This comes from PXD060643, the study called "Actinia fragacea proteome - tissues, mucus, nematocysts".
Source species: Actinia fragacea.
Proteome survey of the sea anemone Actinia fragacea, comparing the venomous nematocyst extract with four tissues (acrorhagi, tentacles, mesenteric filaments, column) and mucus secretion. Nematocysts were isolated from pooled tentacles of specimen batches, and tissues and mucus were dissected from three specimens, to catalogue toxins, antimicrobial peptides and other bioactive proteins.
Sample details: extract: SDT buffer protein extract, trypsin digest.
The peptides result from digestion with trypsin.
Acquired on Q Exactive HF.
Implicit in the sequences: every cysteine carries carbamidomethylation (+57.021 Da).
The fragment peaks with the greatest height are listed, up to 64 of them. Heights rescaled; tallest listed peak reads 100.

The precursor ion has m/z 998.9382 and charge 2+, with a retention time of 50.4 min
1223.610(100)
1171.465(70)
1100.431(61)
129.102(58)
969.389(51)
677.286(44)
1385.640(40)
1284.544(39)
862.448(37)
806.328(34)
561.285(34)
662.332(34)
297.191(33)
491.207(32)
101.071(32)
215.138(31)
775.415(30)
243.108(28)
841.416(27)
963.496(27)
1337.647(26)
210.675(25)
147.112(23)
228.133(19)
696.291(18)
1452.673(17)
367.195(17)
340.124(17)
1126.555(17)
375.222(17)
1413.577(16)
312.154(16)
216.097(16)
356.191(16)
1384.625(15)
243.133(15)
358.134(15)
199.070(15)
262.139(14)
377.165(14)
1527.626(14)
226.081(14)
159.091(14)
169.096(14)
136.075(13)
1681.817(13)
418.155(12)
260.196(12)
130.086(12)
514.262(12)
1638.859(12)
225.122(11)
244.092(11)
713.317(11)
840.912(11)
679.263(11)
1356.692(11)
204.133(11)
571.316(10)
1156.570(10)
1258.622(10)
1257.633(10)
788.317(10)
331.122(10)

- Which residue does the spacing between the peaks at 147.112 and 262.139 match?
  The residue matching the gap of 115.027 is aspartate (D), residue mass 115.027.

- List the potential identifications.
  INQNNELAMYEWNDDK (high, 99%)

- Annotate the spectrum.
  101.071: Imm-Q
129.102: y1-H2O
130.086: y1-NH3
136.075: Imm-Y
147.112: y1
159.091: Imm-W
228.133: b2
262.139: y2
340.124: internal NNE-H2O
356.191: b3
358.134: internal NNE
377.165: y3
491.207: y4
677.286: y5
696.291: b6-NH3
713.317: b6
788.317: y6-H2O
806.328: y6
969.389: y7
1100.431: y8
1171.465: y9
1284.544: y10
1527.626: y12